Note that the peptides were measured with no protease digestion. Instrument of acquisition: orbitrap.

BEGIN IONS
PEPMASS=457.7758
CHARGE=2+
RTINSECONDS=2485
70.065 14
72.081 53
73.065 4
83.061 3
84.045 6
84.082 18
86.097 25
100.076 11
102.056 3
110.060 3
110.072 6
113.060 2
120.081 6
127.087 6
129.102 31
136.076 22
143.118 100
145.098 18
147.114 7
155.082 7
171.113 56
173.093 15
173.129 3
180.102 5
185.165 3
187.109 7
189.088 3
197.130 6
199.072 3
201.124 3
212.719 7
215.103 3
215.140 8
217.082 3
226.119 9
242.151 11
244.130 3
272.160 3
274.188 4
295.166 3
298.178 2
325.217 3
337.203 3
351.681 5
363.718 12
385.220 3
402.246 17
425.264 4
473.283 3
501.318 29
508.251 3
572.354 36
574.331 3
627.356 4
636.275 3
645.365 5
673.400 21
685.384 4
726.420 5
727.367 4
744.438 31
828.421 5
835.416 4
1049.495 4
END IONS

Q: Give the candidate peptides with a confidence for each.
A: AVATAVQRV
Certainty: 99%
Alternatives: none in contention

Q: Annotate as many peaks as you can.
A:
72.081 → imm. V
84.045 → imm. Q-NH3
100.076 → y1-H2O
143.118 → a2
145.098 → internal AT-CO
155.082 → internal AT-H2O
171.113 → b2
173.093 → internal AT
226.119 → internal ATA-H2O
242.151 → b3
244.130 → internal ATA
272.160 → internal VAT
274.188 → y2
337.203 → y6++
363.718 → y7-H2O++
385.220 → y3-NH3
402.246 → y3
501.318 → y4
572.354 → y5
673.400 → y6
744.438 → y7

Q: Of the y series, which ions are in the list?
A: y2, y3, y4, y5, y6 and y7.